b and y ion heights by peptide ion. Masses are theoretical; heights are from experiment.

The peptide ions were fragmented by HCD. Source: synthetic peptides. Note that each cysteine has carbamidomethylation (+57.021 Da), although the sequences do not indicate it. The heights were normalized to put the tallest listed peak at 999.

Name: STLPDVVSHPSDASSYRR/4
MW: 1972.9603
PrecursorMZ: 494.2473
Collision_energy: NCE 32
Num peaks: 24
175.1190 170 y1
189.0870 280 b2
291.1613 20 y4 2+
346.8369 110 y9 3+
370.1959 340 y6 2+
392.5233 40 y10 3+
421.5339 40 y11 3+
427.7094 20 y7 2+
454.5567 90 y12 3+
471.2254 70 y8 2+
487.5795 170 y13 3+
494.2834 370 y3
519.7518 879 y9 2+
525.9219 200 y14 3+
558.2728 999 y15 3+
588.2812 300 y10 2+
595.9675 70 y16 3+
631.7972 989 y11 2+
681.3315 749 y12 2+
730.8657 509 y13 2+
739.3846 120 y6
788.3792 629 y14 2+
836.9055 110 y15 2+
1038.4963 90 y9

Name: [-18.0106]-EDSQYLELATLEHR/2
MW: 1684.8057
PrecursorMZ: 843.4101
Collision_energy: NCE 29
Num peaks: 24
175.1190 150 y1
227.0663 20 b2
312.1779 290 y2
314.0983 100 b3
420.2403 10 y7 2+
441.2205 210 y3
442.1569 959 b4
484.7616 20 y8 2+
541.3036 60 y9 2+
554.3045 170 y4
605.2202 999 b5
622.8353 100 y10 2+
655.3522 460 y5
686.8646 20 y11 2+
718.3043 290 b6
726.3893 689 y6
730.3806 50 y12 2+
839.4734 679 y7
847.3469 200 b7
960.4309 50 b8
968.5160 859 y8
1031.4680 20 b9
1081.6000 559 y9
1244.6633 200 y10

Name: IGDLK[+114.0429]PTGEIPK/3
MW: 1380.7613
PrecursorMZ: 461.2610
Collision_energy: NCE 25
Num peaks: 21
147.1128 30 y1
171.1128 130 b2
244.1656 320 y2
286.1397 260 b3
321.1845 200 b5 2+
357.2496 60 y3
369.7109 30 b6 2+
371.2107 879 y7 2+
399.2238 130 b4
420.2347 20 b7 2+
486.2922 20 y4
492.2797 220 y8 2+
543.3137 230 y5
548.8217 90 y9 2+
606.3351 90 y10 2+
634.8459 300 y11 2+
641.3617 290 b5
644.3614 210 y6
741.4141 999 y7
983.5520 20 y8
1025.5262 40 b9